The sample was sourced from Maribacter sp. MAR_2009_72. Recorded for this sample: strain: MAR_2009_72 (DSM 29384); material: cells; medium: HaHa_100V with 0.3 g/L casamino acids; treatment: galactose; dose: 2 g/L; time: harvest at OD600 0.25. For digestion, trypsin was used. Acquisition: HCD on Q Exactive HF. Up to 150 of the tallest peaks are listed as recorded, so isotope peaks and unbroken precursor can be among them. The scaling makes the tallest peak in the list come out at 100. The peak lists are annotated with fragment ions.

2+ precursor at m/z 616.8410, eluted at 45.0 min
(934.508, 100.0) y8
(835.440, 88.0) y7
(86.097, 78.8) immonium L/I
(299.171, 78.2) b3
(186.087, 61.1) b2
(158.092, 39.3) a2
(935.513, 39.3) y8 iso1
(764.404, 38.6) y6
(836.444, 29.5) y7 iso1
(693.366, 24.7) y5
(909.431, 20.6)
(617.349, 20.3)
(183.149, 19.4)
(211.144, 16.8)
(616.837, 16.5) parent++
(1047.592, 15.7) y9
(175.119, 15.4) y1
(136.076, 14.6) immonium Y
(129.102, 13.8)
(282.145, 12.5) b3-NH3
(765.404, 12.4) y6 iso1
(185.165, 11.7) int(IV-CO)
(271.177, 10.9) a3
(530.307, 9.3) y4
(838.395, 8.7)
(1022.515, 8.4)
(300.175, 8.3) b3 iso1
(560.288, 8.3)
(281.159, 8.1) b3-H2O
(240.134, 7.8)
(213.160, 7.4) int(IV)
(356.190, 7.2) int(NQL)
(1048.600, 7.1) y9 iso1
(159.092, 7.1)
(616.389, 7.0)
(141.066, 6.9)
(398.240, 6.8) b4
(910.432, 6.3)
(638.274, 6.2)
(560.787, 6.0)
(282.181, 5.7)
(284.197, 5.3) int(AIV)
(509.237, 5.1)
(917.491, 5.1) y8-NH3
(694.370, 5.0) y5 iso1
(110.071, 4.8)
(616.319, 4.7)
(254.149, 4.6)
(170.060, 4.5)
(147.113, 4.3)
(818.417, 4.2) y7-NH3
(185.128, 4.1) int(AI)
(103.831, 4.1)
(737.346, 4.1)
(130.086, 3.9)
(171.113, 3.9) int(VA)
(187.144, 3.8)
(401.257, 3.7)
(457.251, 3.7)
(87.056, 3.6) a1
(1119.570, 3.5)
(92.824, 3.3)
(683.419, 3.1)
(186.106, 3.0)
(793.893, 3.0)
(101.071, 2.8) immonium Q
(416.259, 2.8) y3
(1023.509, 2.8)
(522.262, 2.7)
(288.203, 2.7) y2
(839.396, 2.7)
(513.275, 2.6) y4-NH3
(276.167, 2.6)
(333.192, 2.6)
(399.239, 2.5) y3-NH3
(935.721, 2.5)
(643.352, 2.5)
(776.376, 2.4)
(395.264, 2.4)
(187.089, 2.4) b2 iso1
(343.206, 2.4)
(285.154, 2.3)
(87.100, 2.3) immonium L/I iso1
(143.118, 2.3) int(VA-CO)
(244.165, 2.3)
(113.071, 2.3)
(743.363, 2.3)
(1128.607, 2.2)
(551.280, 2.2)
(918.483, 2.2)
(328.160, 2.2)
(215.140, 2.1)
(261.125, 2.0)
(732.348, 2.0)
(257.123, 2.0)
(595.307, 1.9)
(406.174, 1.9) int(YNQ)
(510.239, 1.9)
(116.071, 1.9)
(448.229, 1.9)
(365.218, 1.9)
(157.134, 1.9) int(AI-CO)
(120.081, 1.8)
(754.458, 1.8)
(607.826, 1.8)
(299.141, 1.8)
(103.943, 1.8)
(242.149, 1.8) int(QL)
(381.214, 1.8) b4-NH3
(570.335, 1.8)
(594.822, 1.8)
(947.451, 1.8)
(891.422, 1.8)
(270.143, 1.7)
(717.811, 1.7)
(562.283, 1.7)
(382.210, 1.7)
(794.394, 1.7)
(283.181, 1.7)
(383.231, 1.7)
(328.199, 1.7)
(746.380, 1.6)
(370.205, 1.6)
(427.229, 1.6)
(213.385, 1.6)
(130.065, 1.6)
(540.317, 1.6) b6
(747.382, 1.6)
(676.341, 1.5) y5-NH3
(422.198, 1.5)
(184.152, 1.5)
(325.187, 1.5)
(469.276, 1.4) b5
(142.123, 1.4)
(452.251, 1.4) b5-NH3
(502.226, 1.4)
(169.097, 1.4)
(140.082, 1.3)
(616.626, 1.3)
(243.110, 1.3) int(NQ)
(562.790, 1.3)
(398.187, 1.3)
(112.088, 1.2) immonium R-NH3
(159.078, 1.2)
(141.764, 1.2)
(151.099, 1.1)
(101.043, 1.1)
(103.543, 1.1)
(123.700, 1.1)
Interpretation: NAIVAAYNQLR - 99%
Mods: none
Cleavages seen: 9 of 10
Neutral mass: 1231.667 Da
Order not fixed by the main ion series: N1-A2